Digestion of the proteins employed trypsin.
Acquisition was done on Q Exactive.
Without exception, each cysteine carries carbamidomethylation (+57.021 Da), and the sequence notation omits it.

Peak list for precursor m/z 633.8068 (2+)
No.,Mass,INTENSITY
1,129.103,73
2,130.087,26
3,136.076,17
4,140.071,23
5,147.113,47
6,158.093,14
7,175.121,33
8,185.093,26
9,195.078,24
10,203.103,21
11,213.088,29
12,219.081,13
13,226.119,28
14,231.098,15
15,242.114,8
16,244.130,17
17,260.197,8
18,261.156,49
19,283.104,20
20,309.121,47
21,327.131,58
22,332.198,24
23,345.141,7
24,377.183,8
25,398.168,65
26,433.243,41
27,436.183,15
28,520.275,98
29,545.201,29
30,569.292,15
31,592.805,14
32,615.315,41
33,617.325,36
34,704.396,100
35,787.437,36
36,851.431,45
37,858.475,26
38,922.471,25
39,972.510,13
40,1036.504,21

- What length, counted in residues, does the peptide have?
  12 residues long.

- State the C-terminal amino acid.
  The residue is lysine (K).

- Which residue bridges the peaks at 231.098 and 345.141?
  Gap: 114.043 | Match: asparagine (N) | Residue mass: 114.043

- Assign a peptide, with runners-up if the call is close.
  1. ETNAM(ox)ALSTANK 0.99

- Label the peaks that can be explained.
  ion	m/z
y1-H2O	129.103
y1-NH3	130.087
y1	147.113
a2	203.103
b2-H2O	213.088
int. AM(ox)	219.081
b2	231.098
y2-NH3	244.130
y2	261.156
b3-H2O	327.131
y3	332.198
b3	345.141
b4-H2O	398.168
y4	433.243
y5	520.275
b5-H2O	545.201
y7	704.396
y8-CH4SO	787.437
y8	851.431
y9-CH4SO	858.475
y9	922.471
y10-CH4SO	972.510
y10	1036.504

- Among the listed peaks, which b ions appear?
  b2 and b3.

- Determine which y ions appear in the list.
  y1, y2, y3, y4, y5, y7, y8, y9 and y10.

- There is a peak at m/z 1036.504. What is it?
  mz=1036.504; ion=y10; description=the last 10 residues (NAMALSTANK), charge 1+

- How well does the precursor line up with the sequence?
  The calculated m/z equals 633.8034; accordingly, the error equals +5.4 ppm.